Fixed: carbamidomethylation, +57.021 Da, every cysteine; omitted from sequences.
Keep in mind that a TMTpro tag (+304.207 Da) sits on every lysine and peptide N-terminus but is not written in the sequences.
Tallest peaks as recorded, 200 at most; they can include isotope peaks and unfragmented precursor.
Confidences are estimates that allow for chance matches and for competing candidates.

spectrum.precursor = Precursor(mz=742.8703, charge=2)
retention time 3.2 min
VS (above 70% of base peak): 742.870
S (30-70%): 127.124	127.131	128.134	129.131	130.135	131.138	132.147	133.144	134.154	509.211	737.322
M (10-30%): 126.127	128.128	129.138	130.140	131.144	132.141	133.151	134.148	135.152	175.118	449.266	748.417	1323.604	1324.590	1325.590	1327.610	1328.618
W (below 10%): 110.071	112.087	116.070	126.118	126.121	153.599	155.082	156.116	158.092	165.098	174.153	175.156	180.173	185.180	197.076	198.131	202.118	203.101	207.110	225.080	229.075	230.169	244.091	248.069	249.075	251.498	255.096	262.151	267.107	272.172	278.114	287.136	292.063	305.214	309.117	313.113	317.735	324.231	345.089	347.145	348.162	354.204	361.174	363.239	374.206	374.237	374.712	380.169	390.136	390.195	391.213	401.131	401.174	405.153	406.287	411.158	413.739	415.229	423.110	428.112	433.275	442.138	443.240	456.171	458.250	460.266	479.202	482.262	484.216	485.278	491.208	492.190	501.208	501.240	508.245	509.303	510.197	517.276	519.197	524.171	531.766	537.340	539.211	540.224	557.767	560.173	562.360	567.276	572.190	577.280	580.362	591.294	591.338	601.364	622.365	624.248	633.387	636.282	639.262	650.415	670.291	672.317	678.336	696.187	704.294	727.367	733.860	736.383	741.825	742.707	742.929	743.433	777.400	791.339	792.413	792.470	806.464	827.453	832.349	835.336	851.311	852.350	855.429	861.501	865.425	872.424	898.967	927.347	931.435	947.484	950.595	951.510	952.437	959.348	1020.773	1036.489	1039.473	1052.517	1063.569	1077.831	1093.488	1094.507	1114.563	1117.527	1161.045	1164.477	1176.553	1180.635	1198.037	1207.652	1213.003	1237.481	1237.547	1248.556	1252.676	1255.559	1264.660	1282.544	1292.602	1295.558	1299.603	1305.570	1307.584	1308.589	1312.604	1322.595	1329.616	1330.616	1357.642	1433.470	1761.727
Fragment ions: 175.118 [y1], 262.151 [y2], 509.211 [y4], 624.248 [y5], 737.322 [y6], 852.350 [y7], 1093.488 [y10], 449.266 [b2], 633.387 [b4], 748.417 [b5], 861.501 [b6], 1063.569 [b8], 158.092 [y1-NH3], 405.153 [y3-NH3], 491.208 [y4-H2O], 492.190 [y4-NH3], 835.336 [y7-NH3], 1292.602 [b10-H2O], 733.860 [parent-H2O 2+], 742.870 [parent 2+], 112.087 [imm(R-NH3)], 305.214 [tag ion], 126.118 [tag reporter], 126.121 [tag reporter], 126.127 [tag reporter], 127.124 [tag reporter], 127.131 [tag reporter], 128.128 [tag reporter], 128.134 [tag reporter], 129.131 [tag reporter], 129.138 [tag reporter], 130.135 [tag reporter], 130.140 [tag reporter], 131.138 [tag reporter], 131.144 [tag reporter], 132.141 [tag reporter], 132.147 [tag reporter], 133.144 [tag reporter], 133.151 [tag reporter], 134.148 [tag reporter], 134.154 [tag reporter], 135.152 [tag reporter]
Ranking:
#1 SGALDLDSCSR (prob. 99%)
Molecular formula: C53[13C]7H102N16[15N]2O23S
Mass error: -0.1 ppm
Explained intensity: 59%
Bond coverage: 9 of 10
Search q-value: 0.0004
Protein: Myogenesis-regulating glycosidase (MYORG, Q6NSJ0)
Neutral mass: 1483.726 Da
Order taken from the database: A3-L4

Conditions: Origin (species): Homo sapiens. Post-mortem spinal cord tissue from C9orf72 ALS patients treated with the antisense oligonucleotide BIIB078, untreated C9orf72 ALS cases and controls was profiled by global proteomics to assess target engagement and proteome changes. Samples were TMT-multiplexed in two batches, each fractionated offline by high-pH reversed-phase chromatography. Experimental condition: run type: fraction series; material: spinal cord tissue; extract: high-pH reversed-phase peptide fraction; fraction: 54. Digested with trypsin. The instrument in this experiment was Orbitrap Astral; ions were fragmented by HCD.